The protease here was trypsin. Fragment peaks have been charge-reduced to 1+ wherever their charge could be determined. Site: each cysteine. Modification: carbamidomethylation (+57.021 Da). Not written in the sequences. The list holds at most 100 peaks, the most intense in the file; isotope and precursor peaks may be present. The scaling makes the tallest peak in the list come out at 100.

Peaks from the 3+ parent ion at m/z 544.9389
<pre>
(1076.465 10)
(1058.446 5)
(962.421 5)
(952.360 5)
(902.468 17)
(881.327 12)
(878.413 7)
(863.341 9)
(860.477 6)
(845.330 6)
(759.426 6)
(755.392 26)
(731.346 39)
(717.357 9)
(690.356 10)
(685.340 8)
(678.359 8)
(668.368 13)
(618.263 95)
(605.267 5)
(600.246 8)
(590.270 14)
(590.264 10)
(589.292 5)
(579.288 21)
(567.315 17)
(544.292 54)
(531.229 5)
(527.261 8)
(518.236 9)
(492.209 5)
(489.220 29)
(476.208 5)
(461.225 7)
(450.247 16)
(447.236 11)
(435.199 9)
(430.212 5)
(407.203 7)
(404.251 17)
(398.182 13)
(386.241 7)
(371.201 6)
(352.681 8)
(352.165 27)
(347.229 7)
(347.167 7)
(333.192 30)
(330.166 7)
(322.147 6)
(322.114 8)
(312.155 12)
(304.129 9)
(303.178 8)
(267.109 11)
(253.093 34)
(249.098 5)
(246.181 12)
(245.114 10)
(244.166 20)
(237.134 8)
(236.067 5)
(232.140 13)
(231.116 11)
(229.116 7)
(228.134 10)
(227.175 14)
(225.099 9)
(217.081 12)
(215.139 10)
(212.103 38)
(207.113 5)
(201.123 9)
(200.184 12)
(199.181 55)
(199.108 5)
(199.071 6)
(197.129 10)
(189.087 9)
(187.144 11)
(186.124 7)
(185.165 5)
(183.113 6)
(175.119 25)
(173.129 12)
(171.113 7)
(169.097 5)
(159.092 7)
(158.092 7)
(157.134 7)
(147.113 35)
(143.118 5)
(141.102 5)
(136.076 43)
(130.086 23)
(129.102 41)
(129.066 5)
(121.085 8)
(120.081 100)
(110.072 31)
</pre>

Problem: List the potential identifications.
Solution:
  DHVHEIFSTYGTVK (99%)

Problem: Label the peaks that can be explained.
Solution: 147.113 (y1), 246.181 (y2), 347.229 (y3), 404.251 (y4), 567.315 (y5), 668.368 (y6), 755.392 (y7), 902.468 (y8), 253.093 (b2), 352.165 (b3), 489.220 (b4), 245.114 (b4^2), 618.263 (b5), 731.346 (b6), 878.413 (b7), 129.102 (y1-H2O), 130.086 (y1-NH3), 386.241 (y4-H2O), 600.246 (b5-H2O), 225.099 (a2), 461.225 (a4), 590.270 (a5), 173.129 (int TV-CO), 183.113 (int TV-H2O), 189.087 (int ST), 201.123 (int TV), 237.134 (int HV), 249.098 (int HE-H2O), 267.109 (int HE), 527.261 (int HEIF), 110.072 (Imm-H), 120.081 (Imm-F), 136.076 (Imm-Y), 121.085 (Imm-F 13C)

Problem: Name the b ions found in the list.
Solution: b2, b3, b4, b5, b6 and b7.

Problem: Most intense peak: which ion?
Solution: The m/z 120.081 peak is Imm-F, meaning the immonium ion of phenylalanine.

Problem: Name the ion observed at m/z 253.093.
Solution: m/z 253.093 is assigned as b2, that is, the first 2 residues (DH), charge 1+.

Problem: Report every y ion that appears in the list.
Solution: y1, y2, y3, y4, y5, y6, y7 and y8.